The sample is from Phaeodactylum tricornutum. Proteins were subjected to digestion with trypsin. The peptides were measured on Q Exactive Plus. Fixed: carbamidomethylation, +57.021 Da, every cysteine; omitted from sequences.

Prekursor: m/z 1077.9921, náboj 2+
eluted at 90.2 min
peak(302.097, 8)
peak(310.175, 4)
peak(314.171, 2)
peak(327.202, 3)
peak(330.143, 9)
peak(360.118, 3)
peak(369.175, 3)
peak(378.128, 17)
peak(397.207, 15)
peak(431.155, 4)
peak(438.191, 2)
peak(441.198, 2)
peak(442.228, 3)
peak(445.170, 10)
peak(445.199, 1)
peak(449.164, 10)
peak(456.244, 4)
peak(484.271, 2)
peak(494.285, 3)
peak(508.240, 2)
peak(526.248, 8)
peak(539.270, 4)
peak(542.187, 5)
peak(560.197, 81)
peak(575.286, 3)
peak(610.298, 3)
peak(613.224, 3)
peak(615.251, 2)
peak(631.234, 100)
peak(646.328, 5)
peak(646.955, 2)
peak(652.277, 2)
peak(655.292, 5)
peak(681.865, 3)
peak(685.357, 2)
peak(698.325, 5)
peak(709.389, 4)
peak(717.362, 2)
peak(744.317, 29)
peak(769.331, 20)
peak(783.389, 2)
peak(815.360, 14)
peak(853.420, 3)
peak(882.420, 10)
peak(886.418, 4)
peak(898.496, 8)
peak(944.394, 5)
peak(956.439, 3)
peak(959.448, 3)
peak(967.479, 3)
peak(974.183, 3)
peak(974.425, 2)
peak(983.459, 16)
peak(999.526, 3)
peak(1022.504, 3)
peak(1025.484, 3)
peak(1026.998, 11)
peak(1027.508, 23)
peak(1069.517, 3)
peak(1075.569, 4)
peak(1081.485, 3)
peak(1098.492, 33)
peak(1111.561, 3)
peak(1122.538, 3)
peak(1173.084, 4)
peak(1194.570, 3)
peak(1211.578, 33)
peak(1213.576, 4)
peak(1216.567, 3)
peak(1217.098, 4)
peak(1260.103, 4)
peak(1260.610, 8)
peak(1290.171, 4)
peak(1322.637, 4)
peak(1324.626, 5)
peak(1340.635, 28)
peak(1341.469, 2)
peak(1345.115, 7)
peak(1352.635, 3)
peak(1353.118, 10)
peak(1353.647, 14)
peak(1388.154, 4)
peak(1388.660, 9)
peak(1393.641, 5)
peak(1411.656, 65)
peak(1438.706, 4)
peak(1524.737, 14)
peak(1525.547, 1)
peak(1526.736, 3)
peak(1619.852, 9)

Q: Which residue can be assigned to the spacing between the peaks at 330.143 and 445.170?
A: The gap amounts to 115.027; the matching residue is aspartate (D) at residue mass 115.027.

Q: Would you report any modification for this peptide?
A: Yes, it carries cyclisation to pyroglutamate on the N-terminus.

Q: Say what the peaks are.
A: 310.175 [y2 +YK], 397.207 [y3 +S], 526.248 [y4 +E], 655.292 [y5 +E], 769.331 [y6 +N], 882.420 [y7 +L], 983.459 [y8 +T], 1098.492 [y9 +D], 1211.578 [y10 +L], 1411.656 [y12 +AE], 1524.737 [y13 +I], 330.143 [b3 +(-17.03)-QAF], 445.170 [b4 +D], 560.197 [b5 +D], 631.234 [b6 +A], 744.317 [b7 +I], 815.360 [b8 +A], 944.394 [b9 +E], 508.240 [y4-H2O], 1393.641 [y12-H2O], 542.187 [b5-H2O], 613.224 [b6-H2O], 302.097 [internal DDA], 314.171 [internal IAE], 378.128 [internal FDD], 449.164 [internal AFDD]

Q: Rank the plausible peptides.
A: (-17.03)-QAFDDAIAELDTLNEESYK - 99%

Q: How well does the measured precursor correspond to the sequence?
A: A theoretical m/z of 1077.9893 puts the error at +2.6 ppm.

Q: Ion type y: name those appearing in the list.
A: y2, y3, y4, y5, y6, y7, y8, y9, y10, y12 and y13.

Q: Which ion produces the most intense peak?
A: The peak at m/z 631.234 comes from b6, that is, the first 6 residues (QAFDDA), charge 1+.